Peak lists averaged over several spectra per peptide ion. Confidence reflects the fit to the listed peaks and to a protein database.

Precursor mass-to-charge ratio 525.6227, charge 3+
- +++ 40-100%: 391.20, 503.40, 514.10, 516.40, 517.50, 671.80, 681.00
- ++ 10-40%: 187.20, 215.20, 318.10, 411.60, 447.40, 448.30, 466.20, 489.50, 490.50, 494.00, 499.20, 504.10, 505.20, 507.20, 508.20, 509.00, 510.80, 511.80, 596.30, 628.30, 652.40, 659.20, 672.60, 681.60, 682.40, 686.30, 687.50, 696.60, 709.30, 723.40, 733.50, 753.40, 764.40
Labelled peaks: 681.00 = y(12)^2, 490.50 = y(8)^2, 505.20 = b(10)^2, 448.30 = y(3)-H2O, 596.30 = b(6), 682.40 = y(5), 215.20 = b(2), 447.40 = b(9)^2, 187.20 = a(2), 466.20 = y(3), 709.30 = b(7), 753.40 = y(6)
Candidate: TLPNGIIIADTYQR (high, 90%)
Modified residues: none
Elemental formula: C70H115N19O22
Calculated mass: 1573.8464 Da
Intensity explained: 30%
Backbone bonds with an ion: 7 of 13
Protein's organism: Schizosaccharomyces pombe

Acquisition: Species sampled: Schizosaccharomyces pombe. Which fragmentation method? CID. Expect fragment mass errors of up to 0.5 m/z.